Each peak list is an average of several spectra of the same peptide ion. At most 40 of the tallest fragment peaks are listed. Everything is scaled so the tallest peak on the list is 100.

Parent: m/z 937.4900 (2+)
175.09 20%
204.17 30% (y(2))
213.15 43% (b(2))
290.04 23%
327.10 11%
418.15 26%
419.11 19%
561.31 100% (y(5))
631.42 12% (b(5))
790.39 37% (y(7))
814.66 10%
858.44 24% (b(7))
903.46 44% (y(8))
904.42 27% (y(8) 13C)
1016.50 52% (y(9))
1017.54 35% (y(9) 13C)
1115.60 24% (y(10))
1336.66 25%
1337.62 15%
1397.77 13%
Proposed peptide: LVEC[Carbamidomethyl]EQVILNDPFLGK
Est. probability: 99%
Order not fixed by the main ion series: L1-V2, E3-E5, N10-D11, P12-L14, G15-K16

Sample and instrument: Sample: Zea mays. The peptide ions were fragmented by HCD. Low-resolution MS/MS; allow 0.5 m/z on fragment masses.